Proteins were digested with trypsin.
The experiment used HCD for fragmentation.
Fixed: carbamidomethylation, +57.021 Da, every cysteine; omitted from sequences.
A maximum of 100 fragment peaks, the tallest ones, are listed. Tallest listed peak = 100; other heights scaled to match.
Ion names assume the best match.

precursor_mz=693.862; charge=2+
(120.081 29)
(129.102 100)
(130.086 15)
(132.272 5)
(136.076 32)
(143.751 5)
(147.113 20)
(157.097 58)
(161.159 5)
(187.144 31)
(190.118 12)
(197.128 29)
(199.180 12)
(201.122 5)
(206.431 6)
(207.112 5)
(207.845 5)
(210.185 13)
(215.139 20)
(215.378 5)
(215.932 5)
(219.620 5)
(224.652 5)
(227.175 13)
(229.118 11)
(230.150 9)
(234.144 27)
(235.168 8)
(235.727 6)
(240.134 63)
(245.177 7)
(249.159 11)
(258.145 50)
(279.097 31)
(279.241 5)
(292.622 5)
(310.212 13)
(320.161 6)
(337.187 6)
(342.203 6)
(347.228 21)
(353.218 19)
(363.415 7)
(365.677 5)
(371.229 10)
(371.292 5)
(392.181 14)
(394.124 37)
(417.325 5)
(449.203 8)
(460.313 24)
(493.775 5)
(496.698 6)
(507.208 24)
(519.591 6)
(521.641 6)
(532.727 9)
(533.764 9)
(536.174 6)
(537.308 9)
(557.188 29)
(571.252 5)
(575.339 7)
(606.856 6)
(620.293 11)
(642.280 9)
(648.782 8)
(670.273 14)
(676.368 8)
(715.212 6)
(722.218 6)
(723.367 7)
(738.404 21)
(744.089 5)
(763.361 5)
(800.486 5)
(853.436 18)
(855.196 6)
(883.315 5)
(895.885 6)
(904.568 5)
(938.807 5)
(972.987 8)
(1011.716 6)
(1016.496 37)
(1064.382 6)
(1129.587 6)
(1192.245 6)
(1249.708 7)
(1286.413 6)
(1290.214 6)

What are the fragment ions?
129.102 a(1); 240.134 b(2)-H2O; 157.097 b(1); 258.145 b(2); 394.124 int. DYD; 1016.496 y(8); 136.076 Imm-Y; 187.144 int. TL-CO; 279.097 int. YD; 557.188 int. YDYD; 197.128 int. TL-H2O; 234.144 y(2); 507.208 int. DYDL; 460.313 y(4); 738.404 y(6); 347.228 y(3); 147.113 y(1); 215.139 int. TL; 353.218 b(3)-H2O; 853.436 y(7); 130.086 y(1)-NH3; 392.181 int. LYD; 227.175 int. LL; 199.180 int. LL-CO; 229.118 int. DL; 371.229 b(3); 230.150 a(2); 575.339 y(5); 1129.587 y(9); 342.203 int. DLL; 201.122 int. LS

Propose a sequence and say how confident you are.
1. (carb)-ITLYDYDLLSK, probability 99%